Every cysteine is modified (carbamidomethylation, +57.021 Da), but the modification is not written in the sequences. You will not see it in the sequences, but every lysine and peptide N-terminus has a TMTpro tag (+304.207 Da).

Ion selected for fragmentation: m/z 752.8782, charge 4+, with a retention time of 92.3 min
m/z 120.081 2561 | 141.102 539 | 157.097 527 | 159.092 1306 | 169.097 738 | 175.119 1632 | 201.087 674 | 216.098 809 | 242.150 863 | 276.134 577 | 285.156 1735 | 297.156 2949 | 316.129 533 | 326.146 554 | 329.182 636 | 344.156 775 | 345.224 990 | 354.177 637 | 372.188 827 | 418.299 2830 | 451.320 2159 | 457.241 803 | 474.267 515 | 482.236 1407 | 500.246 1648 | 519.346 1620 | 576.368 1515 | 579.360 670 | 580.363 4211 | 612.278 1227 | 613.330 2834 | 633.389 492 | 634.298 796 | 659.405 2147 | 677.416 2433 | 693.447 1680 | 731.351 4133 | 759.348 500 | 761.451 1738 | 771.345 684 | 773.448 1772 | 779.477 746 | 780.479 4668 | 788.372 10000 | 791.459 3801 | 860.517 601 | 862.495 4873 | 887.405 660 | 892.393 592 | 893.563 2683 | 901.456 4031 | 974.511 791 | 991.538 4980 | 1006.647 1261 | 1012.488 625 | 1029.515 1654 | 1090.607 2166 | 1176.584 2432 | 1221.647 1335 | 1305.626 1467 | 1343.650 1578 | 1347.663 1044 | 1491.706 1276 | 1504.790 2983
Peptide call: ITGTNAEVMPAQWEFQIGPCEGIR
Conf.: firm
Mods: only the fixed ones
Elemental formula: C126[13C]7H207N33[15N]2O40S2
Mass error: -0.7 ppm
Bonds covered: 20 of 23
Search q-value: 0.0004
Species: Rattus norvegicus
Stretches of unproven order: P10-Q12, G22-I23
Identified fragments: 788.37 is y7; 991.54 is b7; 862.50 is b6; 731.35 is y6; 901.46 is y8; 791.46 is b5; 297.16 is internal PAQ; 418.30 is b1; 120.08 is imm. F; 677.42 is b4; 1176.58 is y10; 1090.61 is b8; 659.41 is b4-18; 773.45 is b5-18; 1029.52 is y9; 175.12 is y1; 519.35 is b2; 576.37 is b3; 1305.63 is y11; 1221.65 is b9; 159.09 is imm. W; 1491.71 is y12; 612.28 is internal PAQWE; 345.22 is y3; 242.15 is internal QI; 216.10 is internal TN; 457.24 is y4-17; 634.30 is y5; 974.51 is b7-17; 344.16 is internal GTNA; 169.10 is internal PA; 771.35 is y7-17; 201.09 is internal AE; 1012.49 is y9-17; 276.13 is internal FQ; 141.10 is internal PA-28; 316.13 is internal WE; 474.27 is y4; 759.35 is internal PAQWEF

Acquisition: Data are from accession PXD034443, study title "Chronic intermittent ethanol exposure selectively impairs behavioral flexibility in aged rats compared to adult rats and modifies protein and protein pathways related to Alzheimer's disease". Organism: Rattus norvegicus. The sample: material: hippocampus; time: aged (70 weeks old at start); tmt mix: ethanol gavage and water gavage rats; fraction: 2. The protein sample was treated with trypsin for digestion. The experiment used Q Exactive HF as its mass spectrometer.